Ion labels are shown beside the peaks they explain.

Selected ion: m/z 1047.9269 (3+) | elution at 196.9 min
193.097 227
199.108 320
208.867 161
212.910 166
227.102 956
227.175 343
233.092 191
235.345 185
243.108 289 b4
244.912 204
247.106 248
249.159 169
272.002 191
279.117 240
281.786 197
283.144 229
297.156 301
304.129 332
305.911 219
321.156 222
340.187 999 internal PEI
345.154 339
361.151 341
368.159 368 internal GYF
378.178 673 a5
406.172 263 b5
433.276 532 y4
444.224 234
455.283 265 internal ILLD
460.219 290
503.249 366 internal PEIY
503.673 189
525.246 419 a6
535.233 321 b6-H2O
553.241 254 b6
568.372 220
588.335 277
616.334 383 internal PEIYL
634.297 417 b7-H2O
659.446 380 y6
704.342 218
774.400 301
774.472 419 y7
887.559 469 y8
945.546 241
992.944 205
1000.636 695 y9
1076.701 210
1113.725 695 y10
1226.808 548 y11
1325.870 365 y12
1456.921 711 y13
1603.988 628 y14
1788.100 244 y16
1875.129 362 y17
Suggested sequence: GGAGYFVPEIYLSALFMVLILLDLITGKK (confidence 99%)
Formula: C152H241N31O38S
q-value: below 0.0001
Source protein: NADH-quinone oxidoreductase subunit N (ndhB, Q8KEB3)
Measured neutral mass: 3140.759 Da
Order taken from the database: G1-G4, V7-L12, A14-L15, T26-K29

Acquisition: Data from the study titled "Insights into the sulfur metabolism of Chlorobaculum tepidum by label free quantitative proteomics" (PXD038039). The analysed material came from Chlorobaculum tepidum TLS. The protein sample was treated with trypsin for digestion. Acquired with HCD fragmentation.